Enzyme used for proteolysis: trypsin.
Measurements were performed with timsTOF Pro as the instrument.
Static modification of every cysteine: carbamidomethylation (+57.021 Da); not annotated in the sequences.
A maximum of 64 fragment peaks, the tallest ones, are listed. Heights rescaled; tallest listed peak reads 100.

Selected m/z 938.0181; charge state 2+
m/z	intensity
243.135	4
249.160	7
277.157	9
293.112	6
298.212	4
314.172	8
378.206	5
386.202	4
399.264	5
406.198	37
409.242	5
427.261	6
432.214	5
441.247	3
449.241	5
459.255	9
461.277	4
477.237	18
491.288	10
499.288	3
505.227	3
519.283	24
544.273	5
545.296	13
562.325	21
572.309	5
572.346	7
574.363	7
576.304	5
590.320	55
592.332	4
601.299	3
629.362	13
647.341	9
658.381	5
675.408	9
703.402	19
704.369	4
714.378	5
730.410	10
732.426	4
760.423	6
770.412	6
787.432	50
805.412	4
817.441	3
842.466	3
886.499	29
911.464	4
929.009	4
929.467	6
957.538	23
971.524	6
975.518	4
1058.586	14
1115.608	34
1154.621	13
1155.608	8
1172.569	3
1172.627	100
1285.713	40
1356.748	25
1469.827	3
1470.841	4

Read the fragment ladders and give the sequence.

A precursor at m/z 938.0181 with charge 2+ means a neutral mass of 1874.022 Da.

The y-ion series, read from the C-terminus, with a start of 19.018 (water plus a proton):
y 459.255: +440.237 = an unread stretch
y 572.346: +113.091 = L/I
y 629.362: +57.016 = G
y 730.410: +101.048 = T
y 787.432: +57.022 = G
y 886.499: +99.067 = V
y 957.538: +71.039 = A
y 1058.586: +101.048 = T
y 1115.608: +57.022 = G
y 1172.627: +57.019 = G
y 1285.713: +113.086 = L/I
y 1356.748: +71.035 = A
y 1469.827: +113.079 = L/I
Remainder from the last y ion to MH+: 405.20 = an unread stretch

b ions read from the N-terminal end; the starting point is a proton (1.007):
b2 277.157: +276.150 = a gap that fits L/I + Y (order open)
b3 406.198: +129.041 = E
b4 519.283: +113.085 = L/I
b5 590.320: +71.037 = A
b6 703.402: +113.082 = L/I
b7 760.423: +57.021 = G
b8 817.441: +57.018 = G

Reading, N- to C-terminus: <gap 276.150>ELALGGTAVGTGL<gap 440.237> (unresolved stretches are given as masses). Mass does not tell L from I, so L stands for either.

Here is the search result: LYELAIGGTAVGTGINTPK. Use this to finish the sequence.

The gap of 276.150 is LY, calculated 276.147.
The gap of 440.237 is NTPK, calculated 440.238.
Peptide mass: 1874.015 Da (calculated).

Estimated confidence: 99%
Fragment assignments:
459.26 → y4
572.35 → y5
629.36 → y6
730.41 → y7
787.43 → y8
886.50 → y9
957.54 → y10
1058.59 → y11
1115.61 → y12
1172.63 → y13
1285.71 → y14
1356.75 → y15
1469.83 → y16
277.16 → b2
406.20 → b3
519.28 → b4
590.32 → b5
703.40 → b6
760.42 → b7
817.44 → b8
441.25 → y4-H2O
770.41 → y8-NH3
1154.62 → y13-H2O
1155.61 → y13-NH3
572.31 → b5-H2O
971.52 → b10-H2O
249.16 → a2
378.21 → a3
491.29 → a4
562.33 → a5
675.41 → a6
732.43 → a7
929.01 → precursor-H2O²⁺
243.14 → int. EL
293.11 → int. YE
298.21 → int. LAI
314.17 → int. ELA
386.20 → int. TGIN
477.24 → int. YELA
1470.84 → y16+i